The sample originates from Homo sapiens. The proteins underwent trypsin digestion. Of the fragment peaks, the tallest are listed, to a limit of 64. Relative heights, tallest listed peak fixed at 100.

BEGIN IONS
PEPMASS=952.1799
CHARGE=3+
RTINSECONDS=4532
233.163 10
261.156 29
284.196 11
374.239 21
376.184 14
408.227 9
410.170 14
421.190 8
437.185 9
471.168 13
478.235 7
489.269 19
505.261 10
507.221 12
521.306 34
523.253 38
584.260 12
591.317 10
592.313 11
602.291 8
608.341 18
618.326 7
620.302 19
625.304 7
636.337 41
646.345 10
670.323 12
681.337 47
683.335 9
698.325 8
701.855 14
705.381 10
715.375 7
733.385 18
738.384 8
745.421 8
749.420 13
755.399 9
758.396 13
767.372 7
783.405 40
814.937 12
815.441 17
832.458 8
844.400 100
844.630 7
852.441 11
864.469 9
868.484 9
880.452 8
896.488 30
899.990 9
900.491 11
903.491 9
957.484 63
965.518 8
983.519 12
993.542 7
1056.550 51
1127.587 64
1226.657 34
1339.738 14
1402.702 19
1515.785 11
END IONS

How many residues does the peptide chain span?
24 residues long.

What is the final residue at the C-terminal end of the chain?
Lysine [K].

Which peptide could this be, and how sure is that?
LFFDLFLSSFQGLLVAVLYC(cam)FLNK, 99%

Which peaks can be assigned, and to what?
374.24: y3, 521.31: y4, 681.34: y5, 844.40: y6, 957.48: y7, 1056.55: y8, 1127.59: y9, 1226.66: y10, 1339.74: y11, 261.16: b2, 408.23: b3, 523.25: b4, 636.34: b5, 783.41: b6, 896.49: b7, 983.52: b8, 1402.70: b12, 1515.79: b13, 618.33: b5-H2O, 965.52: b8-H2O, 233.16: a2, 608.34: a5, 284.20: internal-GLL, 376.18: internal-FDL, 410.17: internal-FFD, 421.19: internal-C(cam)FL, 437.19: internal-LYC(cam), 471.17: internal-YC(cam)F, 489.27: internal-DLFL

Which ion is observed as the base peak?
Peak at m/z 844.400, assigned y6: the last 6 residues (YCFLNK), charge 1+.